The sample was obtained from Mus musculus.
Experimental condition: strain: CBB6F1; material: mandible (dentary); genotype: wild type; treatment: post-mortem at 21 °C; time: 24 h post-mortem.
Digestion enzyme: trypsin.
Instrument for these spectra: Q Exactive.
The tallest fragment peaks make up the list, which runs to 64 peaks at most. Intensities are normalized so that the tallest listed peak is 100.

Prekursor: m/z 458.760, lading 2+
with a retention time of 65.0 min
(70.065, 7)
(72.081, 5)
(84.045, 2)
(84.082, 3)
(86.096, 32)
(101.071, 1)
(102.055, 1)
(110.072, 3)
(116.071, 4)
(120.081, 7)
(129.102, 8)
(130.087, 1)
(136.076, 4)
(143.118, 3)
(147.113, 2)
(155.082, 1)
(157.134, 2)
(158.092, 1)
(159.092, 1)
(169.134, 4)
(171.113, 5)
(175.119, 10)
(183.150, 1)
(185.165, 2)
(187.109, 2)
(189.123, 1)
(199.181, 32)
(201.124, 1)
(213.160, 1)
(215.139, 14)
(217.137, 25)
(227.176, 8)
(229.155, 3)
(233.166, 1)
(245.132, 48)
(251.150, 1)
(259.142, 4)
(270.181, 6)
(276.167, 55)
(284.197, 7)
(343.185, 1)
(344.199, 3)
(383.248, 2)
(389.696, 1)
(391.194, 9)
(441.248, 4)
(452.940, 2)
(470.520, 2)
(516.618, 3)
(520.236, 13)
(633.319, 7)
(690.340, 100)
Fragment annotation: 84.045 is immonium E-H2O, 86.096 is immonium L/I, 102.055 is immonium E, 143.118 is int. LG-CO, 158.092 is y1-NH3, 171.113 is int. LG, 175.119 is y1, 199.181 is a2, 227.176 is b2, 259.142 is y2-NH3, 276.167 is y2, 284.197 is b3, 391.194 is y3, 520.236 is y4, 633.319 is y5, 690.340 is y6
Candidate sequences:
1. LLGLEDTR	99%
Modifications: none; Molecular formula: C39H69N11O14; Monoisotopic mass: 915.5025 Da; Explained intensity: 62%; Cleavages seen: 6 of 7; Source protein: Sarcalumenin (Srl, Q7TQ48); Protein positions: 112-119; Protein's organism: Mus musculus; Stretches of unproven order: none